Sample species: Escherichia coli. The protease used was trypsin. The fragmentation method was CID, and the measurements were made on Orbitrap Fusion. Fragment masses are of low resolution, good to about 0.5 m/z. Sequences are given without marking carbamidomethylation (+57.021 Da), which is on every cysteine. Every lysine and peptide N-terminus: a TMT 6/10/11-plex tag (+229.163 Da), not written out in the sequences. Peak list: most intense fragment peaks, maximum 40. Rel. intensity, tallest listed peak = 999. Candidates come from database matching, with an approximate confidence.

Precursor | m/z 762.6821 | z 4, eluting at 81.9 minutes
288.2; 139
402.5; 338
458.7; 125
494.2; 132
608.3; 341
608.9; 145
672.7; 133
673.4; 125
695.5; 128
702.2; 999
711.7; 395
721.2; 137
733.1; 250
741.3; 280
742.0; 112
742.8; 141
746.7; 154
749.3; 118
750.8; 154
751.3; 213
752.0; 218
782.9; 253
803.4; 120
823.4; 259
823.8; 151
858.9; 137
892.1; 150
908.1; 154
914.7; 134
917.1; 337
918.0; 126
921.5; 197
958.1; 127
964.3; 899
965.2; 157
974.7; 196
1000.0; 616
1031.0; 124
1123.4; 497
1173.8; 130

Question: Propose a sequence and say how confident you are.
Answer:
1) KTDLALDEWDKEITPSTELR | confident

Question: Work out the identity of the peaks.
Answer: 288.2: y2; 402.5: b3++ or y7++; 458.7: b4++ or y8++; 494.2: b5++; 608.3: b7++; 702.2: y10++ or y6; 711.7: y16+++ or b12+++; 749.3: y17+++ or b13+++; 803.4: y7 or b3; 823.4: b10++; 908.1: y13-H2O++; 917.1: y13++; 974.7: y14++; 1031.0: y15++; 1123.4: b13++ or y17++; 1173.8: b14++

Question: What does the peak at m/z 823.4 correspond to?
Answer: Identity of m/z 823.4: b10++ - the first 10 residues (KTDLALDEWD), charge 2+.

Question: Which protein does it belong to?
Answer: Uncharacterized protein YeaO (yeaO, P76243), residues 32 to 51.

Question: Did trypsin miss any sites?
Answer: 2; cleavage was missed after K1 and K11.

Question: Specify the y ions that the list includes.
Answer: y2, y13, y14 and y15.